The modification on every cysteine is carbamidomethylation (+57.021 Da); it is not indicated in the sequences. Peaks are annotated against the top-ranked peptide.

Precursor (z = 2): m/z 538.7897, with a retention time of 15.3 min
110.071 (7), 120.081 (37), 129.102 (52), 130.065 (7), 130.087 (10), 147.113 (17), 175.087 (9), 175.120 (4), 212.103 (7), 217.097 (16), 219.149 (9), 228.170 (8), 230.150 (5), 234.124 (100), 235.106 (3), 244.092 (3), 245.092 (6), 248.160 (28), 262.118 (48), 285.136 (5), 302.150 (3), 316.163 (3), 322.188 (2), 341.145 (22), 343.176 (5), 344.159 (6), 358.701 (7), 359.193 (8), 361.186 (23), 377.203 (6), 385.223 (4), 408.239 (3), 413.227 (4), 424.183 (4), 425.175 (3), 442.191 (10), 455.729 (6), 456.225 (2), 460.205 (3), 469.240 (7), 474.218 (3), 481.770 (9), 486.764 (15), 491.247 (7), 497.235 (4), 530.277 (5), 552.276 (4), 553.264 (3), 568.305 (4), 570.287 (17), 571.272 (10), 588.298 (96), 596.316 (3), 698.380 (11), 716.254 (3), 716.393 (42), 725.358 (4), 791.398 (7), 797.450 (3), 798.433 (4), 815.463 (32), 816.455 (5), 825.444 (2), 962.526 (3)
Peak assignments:
  147.113 y1 +K
  248.160 y2 +T
  377.203 y3 +E
  491.247 y4 +N
  588.298 y5 +P
  716.393 y6 +K
  358.701 y6++
  815.463 y7 +V
  408.239 y7++
  962.526 y8 +F
  481.770 y8++
  262.118 b2 +NF
  361.186 b3 +V
  129.102 y1-H2O
  130.087 y1-NH3
  230.150 y2-H2O
  359.193 y3-H2O
  474.218 y4-NH3
  570.287 y5-H2O
  571.272 y5-NH3
  698.380 y6-H2O
  797.450 y7-H2O
  798.433 y7-NH3
  245.092 b2-NH3
  343.176 b3-H2O
  344.159 b3-NH3
  234.124 a2
  530.277 p-NH3++
  212.103 internal PN
  228.170 internal VK
  244.092 internal NE
  341.145 internal PNE
  442.191 internal PNET
  469.240 internal KPNE
  120.081 imm F
Assignment: NFVKPNETK, probability 99%
PTMs: none
Elemental formula: C48H77N13O15
Theoretical neutral mass: 1075.5662 Da
Mass error: -1.3 ppm
Residues whose order the peaks leave open: none

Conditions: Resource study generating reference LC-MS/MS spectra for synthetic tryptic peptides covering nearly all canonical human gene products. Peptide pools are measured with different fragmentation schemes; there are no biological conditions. Conditions of this sample: run type: standard. The data were collected using HCD fragmentation. No biological sample was used; the peptides were synthesised.